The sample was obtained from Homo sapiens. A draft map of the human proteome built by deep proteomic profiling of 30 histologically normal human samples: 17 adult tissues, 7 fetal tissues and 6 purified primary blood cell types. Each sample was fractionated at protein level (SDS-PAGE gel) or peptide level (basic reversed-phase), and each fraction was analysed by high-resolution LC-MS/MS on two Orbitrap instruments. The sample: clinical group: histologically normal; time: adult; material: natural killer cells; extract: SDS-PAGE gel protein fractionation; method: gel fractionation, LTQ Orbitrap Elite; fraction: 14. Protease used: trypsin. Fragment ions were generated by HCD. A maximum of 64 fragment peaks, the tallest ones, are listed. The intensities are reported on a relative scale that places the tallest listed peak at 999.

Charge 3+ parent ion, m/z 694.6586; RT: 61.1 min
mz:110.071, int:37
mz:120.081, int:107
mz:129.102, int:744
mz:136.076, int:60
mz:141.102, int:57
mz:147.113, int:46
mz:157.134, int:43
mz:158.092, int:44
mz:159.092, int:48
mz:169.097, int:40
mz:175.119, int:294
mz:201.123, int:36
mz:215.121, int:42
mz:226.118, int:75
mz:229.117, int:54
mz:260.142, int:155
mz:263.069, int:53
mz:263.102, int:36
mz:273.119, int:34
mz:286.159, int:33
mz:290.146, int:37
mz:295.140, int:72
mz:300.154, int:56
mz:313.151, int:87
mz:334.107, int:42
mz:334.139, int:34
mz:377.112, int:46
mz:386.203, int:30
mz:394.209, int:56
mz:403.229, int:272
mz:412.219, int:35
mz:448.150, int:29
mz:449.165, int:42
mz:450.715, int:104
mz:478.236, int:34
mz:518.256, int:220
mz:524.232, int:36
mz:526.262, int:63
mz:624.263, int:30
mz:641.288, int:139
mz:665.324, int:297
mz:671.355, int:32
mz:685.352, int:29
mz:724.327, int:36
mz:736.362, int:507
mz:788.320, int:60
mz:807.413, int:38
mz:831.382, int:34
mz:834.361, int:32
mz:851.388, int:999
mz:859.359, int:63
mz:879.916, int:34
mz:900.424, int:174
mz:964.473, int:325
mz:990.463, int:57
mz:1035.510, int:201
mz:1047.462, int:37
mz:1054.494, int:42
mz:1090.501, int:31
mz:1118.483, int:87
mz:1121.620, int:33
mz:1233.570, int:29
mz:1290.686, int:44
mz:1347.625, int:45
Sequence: MKPAGSVNDM(ox)ALDAFDLDR, near certain
Monoisotopic mass: 2080.9558 Da; Mass error: -0.9 ppm; Explained intensity: 71%; Protein: Ena/VASP-like protein (EVL, Q9UI08); Order not shown by the fragments: M1-K2, P3-V7, N8-D9
Interpreted peaks:
Imm-F 120.081
int PA-CO 141.102
y1-NH3 158.092
int PA 169.097
y1 175.119
int LD-CO 201.123
int PAG 226.118
int LD 229.117
b2 260.142
int DM(ox) 263.069
int FD 263.102
y2-NH3 273.119
y2 290.146
int ALD 300.154
int PAGS 313.151
int DM(ox)A 334.107
int DAF 334.139
int NDM(ox) 377.112
y3-NH3 386.203
y3 403.229
int PAGSV 412.219
int NDM(ox)A 448.150
int DAFD 449.165
b9++ 450.715
y4 518.256
b10++ 524.232
int PAGSVN 526.262
y5 665.324
b7 671.355
y6 736.362
y7-NH3 834.361
y7 851.388
b9 900.424
y8 964.473
y9 1035.510
b10 1047.462
b11-CH4SO 1054.494
y11-CH4SO 1233.570
y12-CH4SO 1347.625